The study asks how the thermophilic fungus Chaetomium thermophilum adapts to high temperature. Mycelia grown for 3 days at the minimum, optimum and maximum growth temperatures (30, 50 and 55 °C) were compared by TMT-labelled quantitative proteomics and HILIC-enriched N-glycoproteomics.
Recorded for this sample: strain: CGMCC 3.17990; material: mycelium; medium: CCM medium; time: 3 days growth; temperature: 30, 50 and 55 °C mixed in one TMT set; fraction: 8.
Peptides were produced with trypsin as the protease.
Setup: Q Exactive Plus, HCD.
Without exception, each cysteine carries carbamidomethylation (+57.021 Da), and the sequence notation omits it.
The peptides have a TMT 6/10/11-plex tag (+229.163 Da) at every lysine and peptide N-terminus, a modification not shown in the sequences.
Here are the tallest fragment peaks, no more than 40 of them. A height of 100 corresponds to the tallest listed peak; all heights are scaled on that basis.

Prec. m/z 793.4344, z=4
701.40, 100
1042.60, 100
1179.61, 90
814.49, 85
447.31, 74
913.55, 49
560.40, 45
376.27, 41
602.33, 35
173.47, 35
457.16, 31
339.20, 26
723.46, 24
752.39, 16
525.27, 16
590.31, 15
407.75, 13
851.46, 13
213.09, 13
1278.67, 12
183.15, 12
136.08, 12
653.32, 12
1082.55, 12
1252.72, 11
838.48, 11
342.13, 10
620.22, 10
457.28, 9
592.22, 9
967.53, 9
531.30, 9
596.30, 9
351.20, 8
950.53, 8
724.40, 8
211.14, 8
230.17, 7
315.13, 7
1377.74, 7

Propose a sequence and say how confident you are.
ETAAVLVEPIQGEAGVVVPDEDYLAK, 99%

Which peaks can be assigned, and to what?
{"b5": 701.40, "b8": 1042.60, "y8": 1179.61, "b6": 814.49, "y2": 447.31, "b7": 913.55, "y3": 560.40, "y1": 376.27, "b4": 602.33, "internal PDED": 457.16, "internal PIQ": 339.20, "y4": 723.46, "internal PIQGE": 525.27, "y8++": 590.31, "internal PD": 213.09, "y9": 1278.67, "internal PI-CO": 183.15, "imm Y": 136.08, "y7": 1082.55, "b10": 1252.72, "y5": 838.48, "internal PDE": 342.13, "internal PDEDY": 620.22, "y6": 967.53, "b3": 531.30, "internal PIQGEA": 596.30, "internal PI": 211.14, "intact tag": 230.17, "internal QGE": 315.13, "y10": 1377.74}